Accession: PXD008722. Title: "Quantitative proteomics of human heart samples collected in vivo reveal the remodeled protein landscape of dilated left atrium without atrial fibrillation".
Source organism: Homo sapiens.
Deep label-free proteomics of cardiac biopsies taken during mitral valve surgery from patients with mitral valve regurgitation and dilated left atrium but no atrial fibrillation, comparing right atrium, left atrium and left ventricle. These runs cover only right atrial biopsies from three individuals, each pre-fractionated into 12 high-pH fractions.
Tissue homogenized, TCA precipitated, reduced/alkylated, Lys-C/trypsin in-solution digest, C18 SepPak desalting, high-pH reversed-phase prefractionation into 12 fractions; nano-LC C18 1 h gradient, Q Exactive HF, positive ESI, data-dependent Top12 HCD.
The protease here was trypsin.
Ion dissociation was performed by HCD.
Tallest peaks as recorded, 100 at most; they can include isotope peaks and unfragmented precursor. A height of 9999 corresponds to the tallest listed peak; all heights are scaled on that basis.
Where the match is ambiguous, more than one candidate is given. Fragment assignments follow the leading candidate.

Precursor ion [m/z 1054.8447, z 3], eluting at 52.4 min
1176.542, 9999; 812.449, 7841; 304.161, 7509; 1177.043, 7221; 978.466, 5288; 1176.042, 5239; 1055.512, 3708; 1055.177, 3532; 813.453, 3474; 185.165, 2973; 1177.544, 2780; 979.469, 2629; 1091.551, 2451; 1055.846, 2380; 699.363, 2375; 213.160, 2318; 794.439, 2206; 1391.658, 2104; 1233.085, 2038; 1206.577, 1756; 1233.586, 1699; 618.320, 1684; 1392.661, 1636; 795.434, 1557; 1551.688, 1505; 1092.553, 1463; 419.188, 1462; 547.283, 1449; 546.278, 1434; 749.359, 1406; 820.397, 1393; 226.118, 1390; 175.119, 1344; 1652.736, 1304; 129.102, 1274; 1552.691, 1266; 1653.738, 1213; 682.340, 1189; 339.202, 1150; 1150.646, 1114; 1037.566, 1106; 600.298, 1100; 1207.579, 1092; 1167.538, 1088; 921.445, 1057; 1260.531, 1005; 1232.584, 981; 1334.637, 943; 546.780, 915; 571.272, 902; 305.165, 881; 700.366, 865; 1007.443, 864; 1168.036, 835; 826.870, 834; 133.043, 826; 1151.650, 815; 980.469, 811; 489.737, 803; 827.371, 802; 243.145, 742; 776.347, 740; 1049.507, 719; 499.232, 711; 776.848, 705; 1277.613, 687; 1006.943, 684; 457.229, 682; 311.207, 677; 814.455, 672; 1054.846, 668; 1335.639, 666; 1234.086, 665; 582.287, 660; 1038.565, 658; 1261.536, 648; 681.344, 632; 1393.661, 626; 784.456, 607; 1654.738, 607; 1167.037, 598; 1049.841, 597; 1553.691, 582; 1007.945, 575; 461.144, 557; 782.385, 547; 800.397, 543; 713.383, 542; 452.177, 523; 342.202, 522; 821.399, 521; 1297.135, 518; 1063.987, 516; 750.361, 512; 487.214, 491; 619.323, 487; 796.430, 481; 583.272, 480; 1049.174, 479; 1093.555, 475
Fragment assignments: 133.043 immonium C(cam); 175.119 y1; 185.165 a2; 213.160 b2; 226.118 PGA internal; 243.145 NK internal; 304.161 y2; 305.165 y2 M+1; 339.202 LPGA internal; 342.202 b3; 419.188 y3; 457.229 b4; 487.214 EDNK internal; 489.737 y9 2+; 499.232 PGAIC(+57.02) internal; 546.278 y10 2+; 546.780 y10 2+ M+1; 547.283 y4; 571.272 b5; 618.320 y5; 619.323 y5 M+1; 682.340 b6-NH3; 699.363 b6; 700.366 b6 M+1; 749.359 y6; 750.361 y6 M+1; 776.347 y15 2+; 776.848 y15 2+ M+1; 784.456 a7; 794.439 b7-H2O; 812.449 b7; 813.453 b7 M+1; 814.455 b7 M+2; 820.397 y7; 821.399 y7 M+1; 826.870 y16 2+; 827.371 y16 2+ M+1; 921.445 y8; 978.466 y9; 979.469 y9 M+1; 980.469 y9 M+2; 1006.943 y19 2+; 1007.443 y19 2+ M+1; 1007.945 y19 2+ M+2; 1037.566 b10; 1038.565 b10 M+1; 1049.174 parent-NH3 3+; 1049.507 parent-NH3 3+ M+1; 1049.841 parent-NH3 3+ M+2; 1054.846 parent 3+; 1091.551 y10; 1092.553 y10 M+1; 1093.555 y10 M+2; 1150.646 b11; 1151.650 b11 M+1; 1167.037 y23-H2O 2+; 1167.538 y23-NH3 2+; 1168.036 y23-NH3 2+ M+1; 1176.042 y23 2+; 1176.542 y23 2+ M+1; 1177.043 y23 2+ M+2; 1177.544 y23 2+ M+3; 1206.577 y11; 1207.579 y11 M+1; 1232.584 y24 2+; 1233.085 y24 2+ M+1; 1233.586 y24 2+ M+2; 1234.086 y24 2+ M+3; 1277.613 y12; 1334.637 y13; 1335.639 y13 M+1; 1391.658 y14; 1392.661 y14 M+1; 1393.661 y14 M+2; 1551.688 y15; 1552.691 y15 M+1; 1553.691 y15 M+2; 1652.736 y16; 1653.738 y16 M+1; 1654.738 y16 M+2
Candidate sequences:
1) VLEDNKLPGAIC(+57.02)SLTC(+57.02)GGADIGTAMAKDER - very high
Calculated monoisotopic mass: 3161.5155 Da; Precursor mass error: -1.0 ppm; Matched intensity: 85%; Bonds covered: 24 of 29; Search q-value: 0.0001; Protein match: Alpha-aminoadipic semialdehyde dehydrogenase (ALDH7A1, P49419); Residues: 237-266; Organism: Homo sapiens; Precursor neutral mass: 3161.512 Da; Order not fixed by the main ion series: V1-L2, P8-A10, C12-L14